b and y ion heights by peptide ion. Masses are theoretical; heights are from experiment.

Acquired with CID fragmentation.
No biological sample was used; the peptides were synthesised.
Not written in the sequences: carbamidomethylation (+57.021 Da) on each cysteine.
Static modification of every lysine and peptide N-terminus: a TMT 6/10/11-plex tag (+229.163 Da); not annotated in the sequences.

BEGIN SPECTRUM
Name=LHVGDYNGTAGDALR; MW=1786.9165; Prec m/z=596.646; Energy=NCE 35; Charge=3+
#mz|height|ion
175.119|2|y1
240.660|3|b2^2+
288.203|2|y2
290.194|2|b3^2+
318.705|5|b4^2+
343.254|2|b1
359.240|14|y3
376.219|46|b5^2+
437.723|1|y9^2+
457.750|27|b6^2+
474.267|5|y4
480.313|28|b2
514.772|50|b7^2+
531.289|35|y5
543.282|31|b8^2+
576.768|100|y11^2+
579.382|14|b3
602.326|11|y6
605.278|1|y12^2+
629.325|11|b10^2+
636.403|3|b4
654.813|9|y13^2+
657.836|4|b11^2+
703.373|24|y7
715.349|7|b12^2+
750.868|2|b13^2+
751.430|13|b5
760.395|25|y8
807.410|5|b14^2+
874.438|12|y9
914.493|3|b6
1028.536|1|b7
1037.501|4|y10
1209.549|1|y12
END SPECTRUM

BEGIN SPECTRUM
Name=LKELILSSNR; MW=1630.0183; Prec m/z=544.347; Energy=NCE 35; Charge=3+
#mz|height|ion
175.119|8|y1
289.162|2|y2
343.254|10|b1
350.760|13|b2^2+
376.194|5|y3
401.743|22|y7^2+
415.281|93|b3^2+
463.226|17|y4
471.823|100|b4^2+
528.365|80|b5^2+
576.310|33|y5
584.907|42|b6^2+
628.423|22|b7^2+
644.893|27|y9^2+
671.939|10|b8^2+
689.394|28|y6
728.961|45|b9^2+
802.478|22|y7
931.521|7|y8
942.639|2|b4
1055.723|2|b5
END SPECTRUM